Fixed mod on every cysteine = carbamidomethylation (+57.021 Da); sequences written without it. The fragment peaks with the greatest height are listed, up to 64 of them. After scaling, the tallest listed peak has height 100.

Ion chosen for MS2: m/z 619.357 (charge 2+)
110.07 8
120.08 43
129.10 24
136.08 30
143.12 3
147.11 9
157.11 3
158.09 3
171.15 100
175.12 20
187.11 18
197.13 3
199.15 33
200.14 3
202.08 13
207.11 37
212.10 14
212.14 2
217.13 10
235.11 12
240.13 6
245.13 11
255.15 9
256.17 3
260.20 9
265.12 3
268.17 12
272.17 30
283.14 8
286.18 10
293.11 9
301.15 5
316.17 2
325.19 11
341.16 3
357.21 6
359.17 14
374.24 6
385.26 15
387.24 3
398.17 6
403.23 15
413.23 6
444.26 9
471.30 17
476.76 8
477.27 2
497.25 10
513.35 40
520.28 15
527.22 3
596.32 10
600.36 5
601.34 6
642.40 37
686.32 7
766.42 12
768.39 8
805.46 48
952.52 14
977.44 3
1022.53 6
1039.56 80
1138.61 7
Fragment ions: y1 at 175.12; y2 at 272.17; y3 at 385.26; y4 at 513.35; y5 at 642.40; y6 at 805.46; y6++ at 403.23; y7 at 952.52; y7++ at 476.76; y8 at 1039.56; y8++ at 520.28; y9 at 1138.61; b2 at 199.15; b3 at 286.18; b5 at 596.32; y1-H2O at 157.11; y1-NH3 at 158.09; y2-NH3 at 255.15; y8-NH3 at 1022.53; b3-H2O at 268.17; a2 at 171.15; int. VS at 187.11; int. SF-CO at 207.11; int. SF at 235.11; int. YE-CO at 265.12; int. YE at 293.11; int. SFY at 398.17; int. SFYE at 527.22; Imm-F at 120.08; Imm-Y at 136.08
Suggested sequence: VVSFYEKLPR [90%]
Mods: none; Molecular formula: C59H92N14O15; Calculated mass: 1236.6867 Da; Bonds covered: 9 of 9; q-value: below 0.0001; Taxon: Neurospora crassa; Neutral mass: 1236.699 Da; Order not shown by the fragments: none

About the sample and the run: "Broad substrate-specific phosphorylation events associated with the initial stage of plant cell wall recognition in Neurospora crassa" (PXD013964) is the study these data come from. Species of origin: Neurospora crassa. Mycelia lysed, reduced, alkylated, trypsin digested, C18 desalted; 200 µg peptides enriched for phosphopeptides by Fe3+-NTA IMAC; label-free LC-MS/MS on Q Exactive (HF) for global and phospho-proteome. Recorded for this sample: strain: FGSC 2489; genotype: wild type; medium: Vogel's salts, pre-grown on 2% sucrose; treatment: cellobiose; dose: 0.5%; time: 2 minute. Enzyme: trypsin.